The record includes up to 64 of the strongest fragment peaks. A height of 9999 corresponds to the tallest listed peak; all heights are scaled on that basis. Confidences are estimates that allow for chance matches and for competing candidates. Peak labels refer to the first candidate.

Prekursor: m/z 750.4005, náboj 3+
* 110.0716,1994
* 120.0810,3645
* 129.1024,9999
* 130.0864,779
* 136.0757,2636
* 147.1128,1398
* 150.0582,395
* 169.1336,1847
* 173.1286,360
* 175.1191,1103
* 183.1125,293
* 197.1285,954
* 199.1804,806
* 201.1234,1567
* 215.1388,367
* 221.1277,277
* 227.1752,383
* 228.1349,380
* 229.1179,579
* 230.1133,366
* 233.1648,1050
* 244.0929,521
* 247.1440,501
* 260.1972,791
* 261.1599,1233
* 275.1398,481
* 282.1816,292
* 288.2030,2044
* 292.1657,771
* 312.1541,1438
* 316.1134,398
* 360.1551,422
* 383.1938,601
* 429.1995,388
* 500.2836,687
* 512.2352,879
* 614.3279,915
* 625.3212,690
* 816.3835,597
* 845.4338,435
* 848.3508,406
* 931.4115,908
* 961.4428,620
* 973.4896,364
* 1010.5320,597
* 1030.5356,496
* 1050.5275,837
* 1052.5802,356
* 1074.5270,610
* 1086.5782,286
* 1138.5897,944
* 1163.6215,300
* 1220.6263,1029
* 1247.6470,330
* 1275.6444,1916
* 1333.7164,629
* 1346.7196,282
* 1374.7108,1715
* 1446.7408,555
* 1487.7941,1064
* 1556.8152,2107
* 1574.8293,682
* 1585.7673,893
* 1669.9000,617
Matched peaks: H immonium 110.07; F immonium 120.08; y(1)-H2O+ 129.10; y(1)-NH3+ 130.09; Y immonium 136.08; y(1)+ 147.11; y(2)+ 260.20; b(2)-NH3+ 275.14; b(2)+ 292.17; PVD internal 312.15; DAE internal 316.11; PVDA internal 383.19; DAEL internal 429.20; PVDAE internal 512.24; PVDAEL internal 625.32; y(8)+ 1050.53; b(10)+ 1086.58; y(10)+ 1220.63; y(11)+ 1333.72
Top candidate: YKPVDAELLGLHDYFDIIK (very likely, 90%)
Monoisotopic mass: 2248.1780 Da; Precursor mass error: +0.8 ppm; Share of listed intensity explained: 46%; Backbone bonds with an ion: 7 of 18; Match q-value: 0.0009; Cleavage: one end was not made by the enzyme

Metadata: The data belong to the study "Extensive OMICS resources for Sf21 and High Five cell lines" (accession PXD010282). Species in the dataset: Spodoptera frugiperda and Trichoplusia ni. The sample: strain: Sf21; material: cells; extract: tryptic peptides, high pH reversed-phase prefractionated; method: MaxQuant Andromeda peak list, HCD FTMS. Proteolytic enzyme: trypsin. Note that fragments of known charge are reported as if singly charged.